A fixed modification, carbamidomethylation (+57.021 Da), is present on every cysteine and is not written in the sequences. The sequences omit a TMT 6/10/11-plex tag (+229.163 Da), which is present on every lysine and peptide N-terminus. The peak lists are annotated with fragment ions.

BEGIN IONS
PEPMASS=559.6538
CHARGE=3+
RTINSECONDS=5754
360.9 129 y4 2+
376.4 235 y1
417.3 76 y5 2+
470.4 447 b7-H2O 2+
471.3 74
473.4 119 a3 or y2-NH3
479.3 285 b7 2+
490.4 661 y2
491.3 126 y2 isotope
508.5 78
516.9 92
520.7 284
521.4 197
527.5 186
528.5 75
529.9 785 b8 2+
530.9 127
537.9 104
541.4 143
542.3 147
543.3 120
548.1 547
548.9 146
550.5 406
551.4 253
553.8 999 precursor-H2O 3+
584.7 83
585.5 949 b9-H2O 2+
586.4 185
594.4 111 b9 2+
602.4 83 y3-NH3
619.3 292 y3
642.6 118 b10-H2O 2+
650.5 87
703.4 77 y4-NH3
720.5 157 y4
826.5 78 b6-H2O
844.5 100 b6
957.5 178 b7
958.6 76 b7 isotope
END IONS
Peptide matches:
1. GVDLETLTENK (99%)
Mods: only the fixed ones
Chemical formula: C67[13C]8H127N15[15N]2O25
Share of listed intensity explained: 65%
Bonds covered: 5 of 10
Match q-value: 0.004
Protein: SAM and SH3 domain-containing protein 1 (SASH1, O94885)

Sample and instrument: Taxonomy: Homo sapiens. Recorded for this sample: material: GFP-trap pulldown from cultured cells; treatment: GFP-trap pull-down; method: TMT 10plex, high-pH fractionated, SPS-MS3, Proteome Discoverer result file. Protease for the digest: trypsin. Fragmentation was done with CID. Fragment m/z values are accurate only to about 0.5.